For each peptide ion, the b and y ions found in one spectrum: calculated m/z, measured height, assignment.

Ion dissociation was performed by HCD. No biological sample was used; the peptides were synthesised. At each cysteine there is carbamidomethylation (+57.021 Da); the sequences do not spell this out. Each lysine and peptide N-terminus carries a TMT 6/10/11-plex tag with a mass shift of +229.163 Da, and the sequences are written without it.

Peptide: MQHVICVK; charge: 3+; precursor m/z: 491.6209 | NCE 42
m/z = 313.6677; intensity = 3300; ion = b3(2+)
m/z = 361.2107; intensity = 3200; ion = b1
m/z = 363.2019; intensity = 500; ion = b4(2+)
m/z = 376.2757; intensity = 3999; ion = y1
m/z = 475.3441; intensity = 1999; ion = y2
m/z = 489.2693; intensity = 9999; ion = b2
m/z = 626.3282; intensity = 3601; ion = b3
m/z = 635.3748; intensity = 2700; ion = y3
m/z = 725.3966; intensity = 200; ion = b4
m/z = 748.4589; intensity = 1200; ion = y4
m/z = 847.5273; intensity = 100; ion = y5

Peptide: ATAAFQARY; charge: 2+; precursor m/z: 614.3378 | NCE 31
m/z = 182.0812; intensity = 700; ion = y1
m/z = 301.2073; intensity = 3100; ion = b1
m/z = 338.1823; intensity = 500; ion = y2
m/z = 402.2550; intensity = 1700; ion = b2
m/z = 409.2194; intensity = 600; ion = y3
m/z = 473.2921; intensity = 2900; ion = b3
m/z = 523.8008; intensity = 6601; ion = b8(2+)
m/z = 537.2780; intensity = 600; ion = y4
m/z = 544.3292; intensity = 9999; ion = b4
m/z = 684.3464; intensity = 1300; ion = y5
m/z = 691.3976; intensity = 7997; ion = b5
m/z = 755.3835; intensity = 1800; ion = y6
m/z = 819.4562; intensity = 5297; ion = b6
m/z = 826.4206; intensity = 2600; ion = y7
m/z = 890.4933; intensity = 3100; ion = b7
m/z = 927.4683; intensity = 7299; ion = y8

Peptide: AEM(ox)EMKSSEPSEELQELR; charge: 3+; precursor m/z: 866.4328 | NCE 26
m/z = 288.2030; intensity = 3999; ion = y2
m/z = 749.3701; intensity = 9999; ion = b9(2+)
m/z = 1100.5582; intensity = 1999; ion = y9
m/z = 1155.5477; intensity = 3999; ion = b16(2+)

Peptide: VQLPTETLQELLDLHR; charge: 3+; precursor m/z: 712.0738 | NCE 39
m/z = 175.1190; intensity = 2500; ion = y1
m/z = 312.1779; intensity = 1000; ion = y2
m/z = 327.1901; intensity = 200; ion = y5(2+)
m/z = 329.2386; intensity = 1100; ion = b1
m/z = 425.2619; intensity = 4599; ion = y3
m/z = 457.2972; intensity = 5898; ion = b2
m/z = 540.2889; intensity = 2199; ion = y4
m/z = 570.3813; intensity = 9999; ion = b3
m/z = 653.3729; intensity = 2600; ion = y5
m/z = 667.4340; intensity = 200; ion = b4
m/z = 766.4570; intensity = 2600; ion = y6
m/z = 768.4817; intensity = 1999; ion = b5
m/z = 895.4996; intensity = 2800; ion = y7
m/z = 897.5243; intensity = 2700; ion = b6
m/z = 980.5513; intensity = 1600; ion = b15(2+)
m/z = 998.5720; intensity = 2099; ion = b7
m/z = 1023.5582; intensity = 2300; ion = y8
m/z = 1111.6560; intensity = 700; ion = b8
m/z = 1136.6422; intensity = 800; ion = y9
m/z = 1237.6899; intensity = 400; ion = y10
m/z = 1239.7146; intensity = 200; ion = b9
m/z = 1366.7325; intensity = 100; ion = y11
m/z = 1368.7572; intensity = 100; ion = b10

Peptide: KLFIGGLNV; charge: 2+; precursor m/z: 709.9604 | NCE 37
m/z = 118.0863; intensity = 200; ion = y1
m/z = 232.1292; intensity = 1899; ion = y2
m/z = 345.2133; intensity = 100; ion = y3
m/z = 459.2562; intensity = 100; ion = y5
m/z = 480.8360; intensity = 3100; ion = b4(2+)
m/z = 509.3467; intensity = 3100; ion = b5(2+)
m/z = 537.8574; intensity = 9999; ion = b6(2+)
m/z = 587.4281; intensity = 1700; ion = b1
m/z = 594.3995; intensity = 3999; ion = b7(2+)
m/z = 651.4209; intensity = 3999; ion = b8(2+)
m/z = 700.5121; intensity = 800; ion = b2
m/z = 847.5806; intensity = 1300; ion = b3
m/z = 960.6647; intensity = 600; ion = b4
m/z = 1017.6861; intensity = 500; ion = b5
m/z = 1074.7075; intensity = 1000; ion = b6
m/z = 1187.7916; intensity = 300; ion = b7

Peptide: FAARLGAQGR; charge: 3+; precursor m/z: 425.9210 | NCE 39
m/z = 175.1190; intensity = 3798; ion = y1
m/z = 180.6031; intensity = 100; ion = y3(2+)
m/z = 216.1217; intensity = 200; ion = y4(2+)
m/z = 232.1404; intensity = 1400; ion = y2
m/z = 301.1745; intensity = 100; ion = y6(2+)
m/z = 338.2106; intensity = 2800; ion = b4(2+)
m/z = 360.1990; intensity = 1800; ion = y3
m/z = 377.2386; intensity = 3000; ion = b1
m/z = 379.2250; intensity = 300; ion = y7(2+)
m/z = 414.7436; intensity = 900; ion = y8(2+)
m/z = 423.2634; intensity = 1200; ion = b6(2+)
m/z = 431.2361; intensity = 2199; ion = y4
m/z = 448.2757; intensity = 6098; ion = b2
m/z = 450.2621; intensity = 2600; ion = y9(2+)
m/z = 458.7820; intensity = 2600; ion = b7(2+)
m/z = 488.2576; intensity = 9999; ion = y5
m/z = 519.3129; intensity = 3601; ion = b3
m/z = 522.8112; intensity = 1800; ion = b8(2+)
m/z = 551.3220; intensity = 3100; ion = b9(2+)
m/z = 601.3416; intensity = 5297; ion = y6
m/z = 828.4799; intensity = 700; ion = y8
m/z = 899.5170; intensity = 300; ion = y9

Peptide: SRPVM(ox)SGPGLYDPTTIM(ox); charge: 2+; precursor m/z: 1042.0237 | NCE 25
m/z = 166.0532; intensity = 900; ion = y1
m/z = 279.1373; intensity = 900; ion = y2
m/z = 380.1850; intensity = 400; ion = y3
m/z = 473.3033; intensity = 300; ion = b2
m/z = 578.2854; intensity = 4599; ion = y5
m/z = 669.4245; intensity = 100; ion = b4
m/z = 693.3124; intensity = 600; ion = y6
m/z = 695.8712; intensity = 300; ion = b11(2+)
m/z = 753.3846; intensity = 9999; ion = b12(2+)
m/z = 801.9110; intensity = 200; ion = b13(2+)
m/z = 816.4599; intensity = 200; ion = b5
m/z = 852.4349; intensity = 800; ion = b14(2+)
m/z = 856.3757; intensity = 200; ion = y7
m/z = 902.9587; intensity = 1999; ion = b15(2+)
m/z = 959.5007; intensity = 3300; ion = b16(2+)
m/z = 960.5134; intensity = 200; ion = b7
m/z = 1123.5339; intensity = 100; ion = y10
m/z = 1227.6718; intensity = 200; ion = b10
m/z = 1390.7350; intensity = 400; ion = b11
m/z = 1505.7620; intensity = 1000; ion = b12

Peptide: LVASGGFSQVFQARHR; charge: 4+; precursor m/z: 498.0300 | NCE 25
m/z = 175.1190; intensity = 741; ion = y1
m/z = 334.1910; intensity = 185; ion = y5(2+)
m/z = 343.2543; intensity = 555; ion = b1
m/z = 376.8722; intensity = 555; ion = y9(3+)
m/z = 407.7252; intensity = 1852; ion = y6(2+)
m/z = 425.8950; intensity = 741; ion = y10(3+)
m/z = 442.3227; intensity = 2037; ion = b2
m/z = 457.2594; intensity = 2778; ion = y7(2+)
m/z = 463.9093; intensity = 370; ion = y12(3+)
m/z = 492.9200; intensity = 370; ion = y13(3+)
m/z = 513.3598; intensity = 3518; ion = b3
m/z = 521.2887; intensity = 3518; ion = y8(2+)
m/z = 564.8047; intensity = 9999; ion = y9(2+)
m/z = 600.3918; intensity = 1482; ion = b4
m/z = 638.3389; intensity = 2593; ion = y10(2+)
m/z = 657.4133; intensity = 926; ion = b5
m/z = 666.8496; intensity = 2407; ion = y11(2+)
m/z = 695.3604; intensity = 3518; ion = y12(2+)
m/z = 714.4348; intensity = 4074; ion = b6
m/z = 738.8763; intensity = 1482; ion = y13(2+)
m/z = 774.3950; intensity = 185; ion = y14(2+)
m/z = 861.5032; intensity = 926; ion = b7